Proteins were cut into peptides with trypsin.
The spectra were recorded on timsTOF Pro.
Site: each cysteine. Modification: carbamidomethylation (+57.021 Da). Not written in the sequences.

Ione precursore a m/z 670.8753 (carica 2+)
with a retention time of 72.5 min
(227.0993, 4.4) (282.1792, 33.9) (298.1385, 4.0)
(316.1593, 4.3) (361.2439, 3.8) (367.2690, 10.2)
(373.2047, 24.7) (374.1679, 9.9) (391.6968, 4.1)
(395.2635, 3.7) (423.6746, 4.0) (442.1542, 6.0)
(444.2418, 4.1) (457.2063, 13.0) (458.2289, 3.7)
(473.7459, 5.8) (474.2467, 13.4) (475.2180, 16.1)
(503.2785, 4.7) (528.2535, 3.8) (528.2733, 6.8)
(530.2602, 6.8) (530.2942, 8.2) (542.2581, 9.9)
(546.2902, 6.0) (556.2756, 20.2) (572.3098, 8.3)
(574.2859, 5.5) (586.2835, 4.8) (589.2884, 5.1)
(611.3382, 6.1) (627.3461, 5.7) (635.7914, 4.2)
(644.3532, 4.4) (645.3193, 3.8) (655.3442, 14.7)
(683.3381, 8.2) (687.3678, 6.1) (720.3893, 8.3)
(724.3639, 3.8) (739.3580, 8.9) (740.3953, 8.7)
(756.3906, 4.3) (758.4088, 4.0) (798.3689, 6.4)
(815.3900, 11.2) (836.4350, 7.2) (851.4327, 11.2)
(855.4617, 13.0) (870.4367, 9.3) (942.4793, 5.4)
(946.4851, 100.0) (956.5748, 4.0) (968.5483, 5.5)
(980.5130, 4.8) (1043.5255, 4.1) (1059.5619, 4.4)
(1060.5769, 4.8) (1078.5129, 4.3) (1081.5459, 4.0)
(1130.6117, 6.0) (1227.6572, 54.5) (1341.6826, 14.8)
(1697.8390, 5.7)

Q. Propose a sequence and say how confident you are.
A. IPALPEFTVPEK [0.99]

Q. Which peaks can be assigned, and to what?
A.
* 282.1792 = b3
* 367.2690 = a4
* 373.2047 = y3
* 374.1679 = int PEF
* 395.2635 = b4
* 473.7459 = y8^2
* 475.2180 = int PEFT
* 530.2942 = y9^2
* 574.2859 = int PEFTV
* 655.3442 = int PALPEF
* 720.3893 = y6
* 946.4851 = y8
* 968.5483 = b9
* 1059.5619 = y9
* 1130.6117 = y10
* 1227.6572 = y11

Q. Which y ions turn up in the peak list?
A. y3, y6, y8, y9, y10 and y11.

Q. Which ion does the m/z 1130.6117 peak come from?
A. m/z: 1130.6117 | Ion: y10 | Description: the last 10 residues (ALPEFTVPEK), charge 1+

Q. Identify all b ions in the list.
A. b3, b4 and b9.

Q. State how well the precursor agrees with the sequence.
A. That is an error of -2.0 ppm, since the calculated m/z is 670.8767.